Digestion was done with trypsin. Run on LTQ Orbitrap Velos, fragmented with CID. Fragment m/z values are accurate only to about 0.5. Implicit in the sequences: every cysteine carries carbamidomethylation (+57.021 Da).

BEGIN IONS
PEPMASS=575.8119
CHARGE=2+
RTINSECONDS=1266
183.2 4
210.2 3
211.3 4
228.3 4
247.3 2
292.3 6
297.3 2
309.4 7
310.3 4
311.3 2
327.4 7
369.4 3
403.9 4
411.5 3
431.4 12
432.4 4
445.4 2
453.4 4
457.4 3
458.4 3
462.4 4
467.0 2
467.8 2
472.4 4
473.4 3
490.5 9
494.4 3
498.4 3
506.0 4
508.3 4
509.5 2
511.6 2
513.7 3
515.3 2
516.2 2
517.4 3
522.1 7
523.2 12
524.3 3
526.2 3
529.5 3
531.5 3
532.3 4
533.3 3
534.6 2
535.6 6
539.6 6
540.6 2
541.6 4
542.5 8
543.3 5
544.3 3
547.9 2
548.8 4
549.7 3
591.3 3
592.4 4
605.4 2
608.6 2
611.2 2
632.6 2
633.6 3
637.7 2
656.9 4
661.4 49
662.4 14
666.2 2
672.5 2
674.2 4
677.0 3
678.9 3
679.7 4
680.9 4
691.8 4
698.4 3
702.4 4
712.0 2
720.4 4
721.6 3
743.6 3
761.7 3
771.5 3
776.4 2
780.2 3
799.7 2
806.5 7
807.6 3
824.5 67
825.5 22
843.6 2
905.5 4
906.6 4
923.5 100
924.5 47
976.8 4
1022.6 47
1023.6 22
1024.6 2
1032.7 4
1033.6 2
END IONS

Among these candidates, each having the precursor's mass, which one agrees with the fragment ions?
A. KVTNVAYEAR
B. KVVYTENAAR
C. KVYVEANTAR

Candidate B. Matched fragment ions of the b and y series: 11 for A, 15 for B and 12 for C.

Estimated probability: 99%
Ions assigned: 210.2: b(2)-H2O, 211.3: b(2)-NH3, 309.4: b(3)-H2O, 327.4: b(3), 431.4: y(4), 432.4: y(4) isotope, 472.4: b(4)-H2O, 490.5: b(4), 661.4: y(6), 662.4: y(6) isotope, 720.4: b(6), 721.6: b(6) isotope, 824.5: y(7), 825.5: y(7) isotope, 923.5: y(8), 924.5: y(8) isotope, 1022.6: y(9), 1023.6: y(9) isotope